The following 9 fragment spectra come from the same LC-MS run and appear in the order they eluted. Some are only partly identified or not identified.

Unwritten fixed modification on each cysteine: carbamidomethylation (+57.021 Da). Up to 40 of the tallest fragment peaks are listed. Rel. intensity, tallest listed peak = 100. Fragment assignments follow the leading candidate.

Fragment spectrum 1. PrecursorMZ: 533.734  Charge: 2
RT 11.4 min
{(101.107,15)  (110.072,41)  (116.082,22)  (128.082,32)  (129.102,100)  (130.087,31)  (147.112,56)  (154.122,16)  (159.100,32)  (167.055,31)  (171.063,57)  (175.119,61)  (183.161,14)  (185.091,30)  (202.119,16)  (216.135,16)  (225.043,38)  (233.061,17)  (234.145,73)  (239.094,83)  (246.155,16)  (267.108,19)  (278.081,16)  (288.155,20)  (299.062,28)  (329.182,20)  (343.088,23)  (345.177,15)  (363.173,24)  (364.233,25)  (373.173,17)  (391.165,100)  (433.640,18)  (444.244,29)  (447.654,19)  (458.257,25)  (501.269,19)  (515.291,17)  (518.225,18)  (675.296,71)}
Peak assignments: none made
Hits: unidentified

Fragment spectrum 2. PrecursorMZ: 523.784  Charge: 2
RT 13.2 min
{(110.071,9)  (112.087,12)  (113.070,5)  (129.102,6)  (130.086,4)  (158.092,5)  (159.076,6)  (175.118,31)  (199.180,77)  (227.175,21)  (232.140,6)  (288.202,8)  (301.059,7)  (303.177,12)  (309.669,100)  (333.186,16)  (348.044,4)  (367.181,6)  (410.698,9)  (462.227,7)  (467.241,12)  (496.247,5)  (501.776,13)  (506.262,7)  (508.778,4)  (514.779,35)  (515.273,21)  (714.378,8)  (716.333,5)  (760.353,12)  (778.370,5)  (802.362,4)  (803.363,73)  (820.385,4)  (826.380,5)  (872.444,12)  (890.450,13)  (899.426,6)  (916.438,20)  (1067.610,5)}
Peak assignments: {"y1+": 175.118, "y2+": 232.140, "y3+": 333.186, "y4+": 462.227, "y5++": 309.669, "y6++": 367.181, "y7+": 820.385, "y7++": 410.698, "y8++": 467.241, "b2+": 227.175, "b6+": 714.378, "b8+": 872.444, "y1-NH3+": 158.092, "y6-NH3+": 716.333, "y7-NH3+": 803.363, "y8-NH3+": 916.438, "a2+": 199.180, "p-H2O++": 514.779, "p-NH3++": 515.273, "int(TG)": 159.076, "R-NH3 immonium": 112.087}
Hits:
- IISDRETGR | very high
Calculated mass: 1045.5516 Da
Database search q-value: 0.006

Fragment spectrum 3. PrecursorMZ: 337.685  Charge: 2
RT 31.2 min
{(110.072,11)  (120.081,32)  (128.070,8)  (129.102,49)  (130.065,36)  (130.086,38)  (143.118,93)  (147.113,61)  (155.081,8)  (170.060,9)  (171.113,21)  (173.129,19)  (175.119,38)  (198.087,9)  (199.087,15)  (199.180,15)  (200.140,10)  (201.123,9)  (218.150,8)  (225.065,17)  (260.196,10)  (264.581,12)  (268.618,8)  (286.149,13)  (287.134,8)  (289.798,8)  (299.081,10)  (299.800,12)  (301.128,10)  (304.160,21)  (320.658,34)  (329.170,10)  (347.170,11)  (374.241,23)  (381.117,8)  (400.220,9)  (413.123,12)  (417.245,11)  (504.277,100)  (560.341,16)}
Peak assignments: none made
Hits: none found

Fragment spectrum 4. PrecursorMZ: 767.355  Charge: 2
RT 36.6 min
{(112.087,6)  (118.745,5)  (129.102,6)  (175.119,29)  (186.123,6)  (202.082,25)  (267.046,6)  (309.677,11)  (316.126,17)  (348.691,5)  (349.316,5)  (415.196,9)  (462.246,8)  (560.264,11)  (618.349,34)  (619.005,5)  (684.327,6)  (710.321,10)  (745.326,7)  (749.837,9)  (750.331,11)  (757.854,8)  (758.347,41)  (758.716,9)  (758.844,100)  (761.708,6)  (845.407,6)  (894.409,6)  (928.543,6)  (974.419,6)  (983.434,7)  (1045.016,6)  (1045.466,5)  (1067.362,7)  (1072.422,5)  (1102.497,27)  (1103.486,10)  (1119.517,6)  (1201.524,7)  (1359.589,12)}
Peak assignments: {"y1+": 175.119, "y3+": 462.246, "y4+": 618.349, "y9+": 1119.517, "y9++": 560.264, "b2+": 202.082, "b3+": 316.126, "b4+": 415.196, "b12+": 1359.589, "y7-NH3+": 974.419, "y8-NH3+": 1045.466, "y9-NH3+": 1102.497, "p-H2O++": 758.347, "p-NH3++": 758.844, "R-NH3 immonium": 112.087}
Hits:
- NSNVGAEEDRWTR | high
Calculated mass: 1532.6968 Da
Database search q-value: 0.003

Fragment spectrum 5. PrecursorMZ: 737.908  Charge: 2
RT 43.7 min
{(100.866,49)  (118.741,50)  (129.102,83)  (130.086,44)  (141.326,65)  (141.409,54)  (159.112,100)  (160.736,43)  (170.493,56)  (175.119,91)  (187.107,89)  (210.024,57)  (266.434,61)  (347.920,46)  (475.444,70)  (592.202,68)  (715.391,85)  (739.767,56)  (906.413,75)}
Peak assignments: none made
Hits: no peptide assigned

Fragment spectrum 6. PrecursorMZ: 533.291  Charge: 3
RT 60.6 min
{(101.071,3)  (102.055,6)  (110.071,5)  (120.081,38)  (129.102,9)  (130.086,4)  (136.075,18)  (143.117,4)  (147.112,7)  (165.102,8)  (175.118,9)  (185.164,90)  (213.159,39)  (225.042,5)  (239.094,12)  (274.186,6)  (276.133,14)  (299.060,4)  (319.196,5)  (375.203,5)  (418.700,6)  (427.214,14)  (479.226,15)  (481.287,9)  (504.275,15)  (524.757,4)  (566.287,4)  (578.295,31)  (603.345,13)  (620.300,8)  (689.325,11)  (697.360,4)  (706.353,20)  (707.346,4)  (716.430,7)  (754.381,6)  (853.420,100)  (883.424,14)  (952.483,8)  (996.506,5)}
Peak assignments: {"y1+": 175.118, "y2+": 274.186, "y4+": 504.275, "y5+": 603.345, "y6+": 716.430, "b5+": 481.287, "E immonium": 102.055}
Hits:
- RGGPITNGELVTEVR | high
Calculated mass: 1596.8584 Da
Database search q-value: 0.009

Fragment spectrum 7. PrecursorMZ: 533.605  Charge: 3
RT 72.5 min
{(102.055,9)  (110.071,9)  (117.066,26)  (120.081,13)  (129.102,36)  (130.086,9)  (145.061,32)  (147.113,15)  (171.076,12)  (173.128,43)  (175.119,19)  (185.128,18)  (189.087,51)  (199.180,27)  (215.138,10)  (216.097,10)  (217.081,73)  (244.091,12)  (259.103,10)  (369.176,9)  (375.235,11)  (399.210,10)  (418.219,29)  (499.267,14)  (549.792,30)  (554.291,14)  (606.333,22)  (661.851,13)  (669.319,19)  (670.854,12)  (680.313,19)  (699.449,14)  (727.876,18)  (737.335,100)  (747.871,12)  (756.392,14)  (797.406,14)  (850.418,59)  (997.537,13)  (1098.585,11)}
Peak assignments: {"y1+": 175.119, "y12++": 727.876, "y13++": 756.392, "b2+": 145.061, "b7+": 737.335, "b7++": 369.176, "b8+": 850.418, "y13-NH3++": 747.871, "a2+": 117.066, "E immonium": 102.055, "H immonium": 110.071, "F immonium": 120.081}
Hits:
- SGVNNHQLLANFER | low

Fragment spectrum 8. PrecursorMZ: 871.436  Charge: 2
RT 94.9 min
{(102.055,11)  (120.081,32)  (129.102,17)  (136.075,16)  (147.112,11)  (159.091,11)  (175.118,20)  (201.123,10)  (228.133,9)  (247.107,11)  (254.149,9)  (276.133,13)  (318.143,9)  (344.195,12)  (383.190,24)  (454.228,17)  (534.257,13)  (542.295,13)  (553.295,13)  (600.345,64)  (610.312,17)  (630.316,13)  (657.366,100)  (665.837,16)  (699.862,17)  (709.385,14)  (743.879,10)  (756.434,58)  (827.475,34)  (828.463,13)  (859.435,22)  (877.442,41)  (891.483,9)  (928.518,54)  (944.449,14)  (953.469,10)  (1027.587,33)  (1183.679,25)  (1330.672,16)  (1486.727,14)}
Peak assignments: none made
Hits: not identified
Part of the spectrum fits: YTAPTPFVPGVEAVGVVTAVGPGLTGR, 3+, precursor 871.48. Ions: y1+ 175.118, b5+ 534.257, y6+ 600.345, y7+ 657.366, y8+ 756.434, y9+ 827.475, b8+ 877.442, y10+ 928.518, y11+ 1027.587, y13+ 1183.679, b13+ 1330.672

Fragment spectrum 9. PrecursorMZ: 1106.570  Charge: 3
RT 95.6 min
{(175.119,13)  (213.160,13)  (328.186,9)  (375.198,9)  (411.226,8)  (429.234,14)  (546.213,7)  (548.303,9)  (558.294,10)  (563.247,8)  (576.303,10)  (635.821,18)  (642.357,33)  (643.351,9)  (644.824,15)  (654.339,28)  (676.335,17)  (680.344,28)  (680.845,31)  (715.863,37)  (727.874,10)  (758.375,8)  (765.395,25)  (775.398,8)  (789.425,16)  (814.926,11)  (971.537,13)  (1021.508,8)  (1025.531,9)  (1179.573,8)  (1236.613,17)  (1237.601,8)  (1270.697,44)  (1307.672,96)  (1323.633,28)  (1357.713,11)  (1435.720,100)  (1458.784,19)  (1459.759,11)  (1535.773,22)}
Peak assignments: none made
Hits: no peptide assigned
Part of the spectrum fits: DLYGNIVLSGGTTMFPGIAER, 2+, precursor 1106.06. Ions: y1+ 175.119, y3+ 375.198, b5+ 563.247, y6+ 642.357, b7+ 775.398, y7+ 789.425, y9+ 1021.508, y12+ 1236.613, y13+ 1323.633

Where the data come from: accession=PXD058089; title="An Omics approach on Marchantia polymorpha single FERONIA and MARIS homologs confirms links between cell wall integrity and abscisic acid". Species: Marchantia polymorpha. Experimental condition: run type: fraction series; material: thallus with rhizoids; pooled conditions: Tak-1, Tak-2, Mpfer-1, Mpmri-1; extract: strong cation exchange fractionation; fraction: SCX fraction 8. Digestion enzyme: trypsin. Measured on Q Exactive Plus (HCD).